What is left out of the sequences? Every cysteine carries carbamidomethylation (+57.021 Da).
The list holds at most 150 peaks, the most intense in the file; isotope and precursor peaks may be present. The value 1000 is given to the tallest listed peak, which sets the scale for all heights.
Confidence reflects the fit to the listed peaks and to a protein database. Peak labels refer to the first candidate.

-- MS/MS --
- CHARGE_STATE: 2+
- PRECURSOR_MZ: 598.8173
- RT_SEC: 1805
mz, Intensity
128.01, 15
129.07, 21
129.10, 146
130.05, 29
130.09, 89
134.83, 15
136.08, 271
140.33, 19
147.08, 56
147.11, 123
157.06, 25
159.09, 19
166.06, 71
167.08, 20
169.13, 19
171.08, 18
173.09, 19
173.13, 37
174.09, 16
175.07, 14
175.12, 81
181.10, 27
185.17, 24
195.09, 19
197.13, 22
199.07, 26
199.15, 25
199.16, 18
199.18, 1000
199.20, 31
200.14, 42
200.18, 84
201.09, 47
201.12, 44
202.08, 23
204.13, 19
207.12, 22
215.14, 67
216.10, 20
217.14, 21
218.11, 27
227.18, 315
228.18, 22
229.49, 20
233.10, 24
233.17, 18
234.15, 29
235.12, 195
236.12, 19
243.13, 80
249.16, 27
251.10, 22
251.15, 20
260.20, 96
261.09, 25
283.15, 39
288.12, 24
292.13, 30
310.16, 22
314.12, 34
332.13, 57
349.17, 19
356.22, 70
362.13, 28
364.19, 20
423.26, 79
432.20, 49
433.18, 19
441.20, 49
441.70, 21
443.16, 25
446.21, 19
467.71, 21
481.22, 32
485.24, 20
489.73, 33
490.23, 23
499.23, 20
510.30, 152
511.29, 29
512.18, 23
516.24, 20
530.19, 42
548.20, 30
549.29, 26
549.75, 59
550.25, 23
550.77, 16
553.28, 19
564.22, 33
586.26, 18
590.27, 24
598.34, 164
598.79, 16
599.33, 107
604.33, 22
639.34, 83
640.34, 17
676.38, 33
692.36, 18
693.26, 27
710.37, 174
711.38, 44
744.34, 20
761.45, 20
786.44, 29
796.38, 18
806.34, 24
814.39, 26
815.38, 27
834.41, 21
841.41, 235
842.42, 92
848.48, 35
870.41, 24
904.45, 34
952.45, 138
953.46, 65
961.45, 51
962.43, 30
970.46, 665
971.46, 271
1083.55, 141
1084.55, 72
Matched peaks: [(147.11, "y1+ +K"), (260.20, "y2+ +L"), (423.26, "y3+ +Y"), (510.30, "y4+ +S"), (639.34, "y5+ +E"), (710.37, "y6+ +A"), (841.41, "y7+ +M"), (970.46, "y8+ +E"), (1083.55, "y9+ +I"), (227.18, "b2+ +II"), (356.22, "b3+ +E"), (129.10, "y1-H2O+"), (130.09, "y1-NH3+"), (692.36, "y6-H2O+"), (952.45, "y8-H2O+"), (199.18, "a2+"), (173.09, "internal-AE-CO"), (201.09, "internal-AE"), (215.14, "internal-IE-CO"), (233.10, "internal-EM-CO"), (243.13, "internal-IE"), (251.10, "internal-SY"), (261.09, "internal-EM"), (288.12, "internal-AES"), (314.12, "internal-EMA-H2O"), (332.13, "internal-EMA"), (364.19, "internal-SYL"), (136.08, "imm Y"), (200.18, "a2+ 13C"), (228.18, "b2+ 13C"), (640.34, "y5+ 13C"), (711.38, "y6+ 13C"), (842.42, "y7+ 13C"), (971.46, "y8+ 13C"), (1084.55, "y9+ 13C")]
Putative peptide: IIEMAESYLK (confident, 99%)
Monoisotopic mass: 1195.6159 Da
Intensity explained: 63%
Cleavages seen: 9 of 9
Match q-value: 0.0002
Observed mass: 1195.620 Da

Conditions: Sample conditions: organism: Plasmodium falciparum; strain: NF54; extract: streptavidin pull-down of biotinylated proteins; method: nanoLC-MS/MS Orbitrap Exploris 480 DDA positive mode. The digest was prepared with trypsin. The fragments were produced by HCD.